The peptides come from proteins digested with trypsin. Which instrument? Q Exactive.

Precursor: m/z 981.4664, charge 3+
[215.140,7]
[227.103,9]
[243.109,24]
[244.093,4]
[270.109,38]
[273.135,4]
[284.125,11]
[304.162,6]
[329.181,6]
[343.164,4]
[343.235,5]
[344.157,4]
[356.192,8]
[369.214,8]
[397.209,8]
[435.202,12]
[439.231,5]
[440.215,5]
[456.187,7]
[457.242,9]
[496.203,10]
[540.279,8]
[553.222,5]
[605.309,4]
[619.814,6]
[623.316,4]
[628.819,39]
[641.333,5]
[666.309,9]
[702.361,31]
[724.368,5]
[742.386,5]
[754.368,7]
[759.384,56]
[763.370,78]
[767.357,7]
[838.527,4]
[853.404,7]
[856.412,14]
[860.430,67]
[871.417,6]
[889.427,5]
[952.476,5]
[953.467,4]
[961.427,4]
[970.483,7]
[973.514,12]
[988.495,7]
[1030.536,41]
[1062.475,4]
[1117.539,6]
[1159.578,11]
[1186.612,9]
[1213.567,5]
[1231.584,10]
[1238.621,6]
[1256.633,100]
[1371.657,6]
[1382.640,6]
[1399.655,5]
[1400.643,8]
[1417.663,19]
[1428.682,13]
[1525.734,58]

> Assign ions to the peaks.
y12 1256.633, y15(2+) 763.370, y8 860.430, y15 1525.734, y7 759.384, y10 1030.536, y12(2+) 628.819, int. PGD 270.109, y6 702.361, b3 243.109, b13 1417.663, y16(2+) 856.412, y14 1428.682, y9 973.514, y3 435.202, y11 1159.578, int. PEG 284.125, int. PGDPE 496.203, b12 1231.584, b5 457.242, int. PE 227.103, b6-H2O 540.279, b13-NH3 1400.643, int. PEGL 397.209, int. LTGP 369.214, b4 356.192, b10 988.495, b10-H2O 970.483, int. WPGD 456.187, int. LT 215.140, y15-H2O(2+) 754.368, b9-H2O 871.417, y12-H2O(2+) 619.814, y13 1371.657, y2 304.162, b11 1117.539, int. GLTG 329.181, y12-H2O 1238.621, b13-H2O 1399.655, int. PGDPEG 553.222, b5-H2O 439.231, b9 889.427, b12-H2O 1213.567, b5-NH3 440.215, int. EN 244.093, y5 605.309, int. VEN 343.164

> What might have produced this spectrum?
  GGQLTTTTEVENWPGDPEGLTGPGLMER (99%)

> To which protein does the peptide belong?
Thioredoxin reductase (trxB, A0A6L9JKW9), residues 41 to 68.